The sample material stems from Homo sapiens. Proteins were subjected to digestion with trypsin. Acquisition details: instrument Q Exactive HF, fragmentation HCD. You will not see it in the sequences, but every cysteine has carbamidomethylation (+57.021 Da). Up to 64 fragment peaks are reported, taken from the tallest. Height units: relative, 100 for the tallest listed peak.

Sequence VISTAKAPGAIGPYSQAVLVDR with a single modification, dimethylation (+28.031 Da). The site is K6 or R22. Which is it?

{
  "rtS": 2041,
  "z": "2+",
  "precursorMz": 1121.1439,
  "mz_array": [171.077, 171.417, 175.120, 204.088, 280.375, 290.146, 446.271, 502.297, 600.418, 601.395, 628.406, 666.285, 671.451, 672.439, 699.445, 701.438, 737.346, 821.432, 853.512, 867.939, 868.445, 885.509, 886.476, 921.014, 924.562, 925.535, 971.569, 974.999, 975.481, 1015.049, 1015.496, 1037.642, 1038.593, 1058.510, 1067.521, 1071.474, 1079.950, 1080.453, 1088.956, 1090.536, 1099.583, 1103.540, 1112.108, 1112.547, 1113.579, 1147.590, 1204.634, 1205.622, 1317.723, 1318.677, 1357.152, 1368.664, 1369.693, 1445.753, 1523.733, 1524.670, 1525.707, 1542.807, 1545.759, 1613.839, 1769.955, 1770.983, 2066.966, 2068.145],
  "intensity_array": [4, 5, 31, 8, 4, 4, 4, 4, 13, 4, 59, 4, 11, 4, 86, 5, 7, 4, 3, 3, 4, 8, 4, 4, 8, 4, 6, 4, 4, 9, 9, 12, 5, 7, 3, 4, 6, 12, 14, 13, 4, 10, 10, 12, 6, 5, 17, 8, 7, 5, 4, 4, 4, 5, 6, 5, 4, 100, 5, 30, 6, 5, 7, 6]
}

Ion(s) b6 at 628.406, b7 at 699.445 and y15 at 1542.807: match for K6, no match for R22. It sits on K6: VISTAK[Dimethyl]APGAIGPYSQAVLVDR.

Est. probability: 0.90
Peak annotations:
175.12 y1
290.15 y2
502.30 y4
628.41 b6
671.45 a7
699.45 b7
853.51 b9
885.51 y17^2
921.01 y18^2
924.56 b10
1015.05 y20^2
1037.64 b11
1112.11 precursor-18^2
1147.59 y10
1204.63 y11
1317.72 y12
1445.75 y14
1542.81 y15
1613.84 y16